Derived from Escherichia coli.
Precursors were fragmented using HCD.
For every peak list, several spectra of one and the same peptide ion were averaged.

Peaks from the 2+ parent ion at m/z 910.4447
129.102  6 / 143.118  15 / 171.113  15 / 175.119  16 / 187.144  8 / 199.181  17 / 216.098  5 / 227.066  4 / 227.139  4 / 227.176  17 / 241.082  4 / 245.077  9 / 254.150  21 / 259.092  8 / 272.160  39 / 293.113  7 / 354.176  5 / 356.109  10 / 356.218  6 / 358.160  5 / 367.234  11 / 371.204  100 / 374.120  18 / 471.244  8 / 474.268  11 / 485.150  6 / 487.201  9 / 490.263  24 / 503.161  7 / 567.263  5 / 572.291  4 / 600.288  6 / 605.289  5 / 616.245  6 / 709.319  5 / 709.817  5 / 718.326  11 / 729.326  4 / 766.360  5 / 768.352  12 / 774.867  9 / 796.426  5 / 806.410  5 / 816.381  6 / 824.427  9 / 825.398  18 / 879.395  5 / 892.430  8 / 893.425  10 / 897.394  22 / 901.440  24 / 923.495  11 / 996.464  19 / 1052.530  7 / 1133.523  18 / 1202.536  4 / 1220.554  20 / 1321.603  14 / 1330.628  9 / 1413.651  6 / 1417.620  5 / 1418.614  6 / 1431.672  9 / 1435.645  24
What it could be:
* GITINTSHVEYDTPT[+15.9949]R (prob. 99%)
Formula: C77H122N22O29
Calculated mass: 1818.8748 Da
Explained intensity: 71%
Stretches of unproven order: G1-I2, P14-T15
Ion assignments: 143.118: a2 | 171.113: b2 | 175.119: y1 | 216.098: int NT | 254.150: b3-18 | 272.160: b3 | 293.113: int EY | 367.234: b4-18 | 371.204: y3-18 | 490.263: y4 | 567.263: y9^2+ | 605.289: y5 | 709.319: y12-18^2+ | 709.817: y12-17^2+ | 718.326: y12^2+ | 766.360: y13-17^2+ | 768.352: y6 | 774.867: y13^2+ | 796.426: a8 | 806.410: b8-18 | 816.381: y14-18^2+ | 824.427: b8 | 825.398: y14^2+ | 897.394: y7 | 901.440: precursor-18^2+ | 923.495: b9 | 996.464: y8 | 1052.530: b10 | 1133.523: y9 | 1202.536: y10-18 | 1220.554: y10 | 1321.603: y11 | 1330.628: b12 | 1418.614: y12-17 | 1431.672: b13 | 1435.645: y12